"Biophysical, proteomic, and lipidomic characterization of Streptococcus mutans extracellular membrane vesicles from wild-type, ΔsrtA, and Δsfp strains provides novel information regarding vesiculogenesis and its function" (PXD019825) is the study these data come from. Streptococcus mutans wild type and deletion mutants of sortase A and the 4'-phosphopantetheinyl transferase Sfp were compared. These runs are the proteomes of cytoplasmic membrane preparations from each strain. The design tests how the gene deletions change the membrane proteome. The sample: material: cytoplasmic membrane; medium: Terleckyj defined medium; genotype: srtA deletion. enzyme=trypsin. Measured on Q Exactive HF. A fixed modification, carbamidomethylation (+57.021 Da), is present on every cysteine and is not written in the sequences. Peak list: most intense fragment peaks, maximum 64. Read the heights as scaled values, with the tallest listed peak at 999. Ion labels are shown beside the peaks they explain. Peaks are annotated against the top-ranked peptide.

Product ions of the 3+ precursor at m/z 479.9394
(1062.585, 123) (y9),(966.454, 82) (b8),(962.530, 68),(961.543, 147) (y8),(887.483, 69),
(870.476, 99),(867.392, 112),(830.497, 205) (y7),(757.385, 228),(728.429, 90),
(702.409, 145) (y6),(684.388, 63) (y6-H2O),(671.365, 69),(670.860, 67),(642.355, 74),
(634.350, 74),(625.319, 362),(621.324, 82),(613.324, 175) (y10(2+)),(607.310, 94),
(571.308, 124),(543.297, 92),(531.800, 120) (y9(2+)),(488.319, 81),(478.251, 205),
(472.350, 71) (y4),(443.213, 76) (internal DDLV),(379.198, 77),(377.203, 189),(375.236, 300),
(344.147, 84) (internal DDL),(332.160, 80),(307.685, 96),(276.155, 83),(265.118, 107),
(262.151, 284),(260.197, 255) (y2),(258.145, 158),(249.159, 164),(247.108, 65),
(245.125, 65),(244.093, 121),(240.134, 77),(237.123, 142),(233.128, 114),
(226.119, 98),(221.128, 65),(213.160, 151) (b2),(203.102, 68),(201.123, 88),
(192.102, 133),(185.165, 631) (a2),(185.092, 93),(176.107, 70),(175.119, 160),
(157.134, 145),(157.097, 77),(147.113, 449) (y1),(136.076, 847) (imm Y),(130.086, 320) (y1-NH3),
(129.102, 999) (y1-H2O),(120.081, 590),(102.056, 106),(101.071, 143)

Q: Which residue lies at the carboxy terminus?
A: K, that is, lysine.

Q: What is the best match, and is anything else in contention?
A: VLYTMKDDLVLK
Est. probability: 0.99

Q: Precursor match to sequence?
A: The error is +1.0 ppm relative to the theoretical m/z of 479.9389.